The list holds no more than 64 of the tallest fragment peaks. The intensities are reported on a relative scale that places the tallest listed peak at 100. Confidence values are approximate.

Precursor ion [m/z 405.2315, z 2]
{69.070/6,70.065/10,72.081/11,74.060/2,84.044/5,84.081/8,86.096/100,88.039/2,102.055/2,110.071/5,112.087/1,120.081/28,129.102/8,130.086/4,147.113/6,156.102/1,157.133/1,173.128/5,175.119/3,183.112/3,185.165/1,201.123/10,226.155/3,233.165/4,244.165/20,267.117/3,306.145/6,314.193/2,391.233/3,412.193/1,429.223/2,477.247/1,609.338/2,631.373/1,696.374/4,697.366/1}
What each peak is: [(147.11, "y1 +K"), (244.17, "y2 +P"), (391.23, "y3 +F"), (609.34, "y5 +AF"), (696.37, "y6 +S"), (201.12, "b2 +IS"), (129.10, "y1-H2O"), (130.09, "y1-NH3"), (226.16, "y2-H2O"), (183.11, "b2-H2O"), (173.13, "a2"), (306.15, "internal SAF"), (70.07, "imm. P"), (84.08, "imm. K-NH3"), (86.10, "imm. L/I"), (120.08, "imm. F")]
Top hit: ISAFFPK (99%)
Modifications: none
Chemical formula: C41H60N8O9
Monoisotopic mass: 808.4483 Da
Source protein: tRNA modification GTPase MnmE (mnmE, O25991)
Position in protein: 382-388
Residues whose order the peaks leave open: A3-F4

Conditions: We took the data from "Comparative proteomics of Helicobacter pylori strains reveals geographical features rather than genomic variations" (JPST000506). The sample: organism: Helicobacter pylori. Digestion protease: trypsin.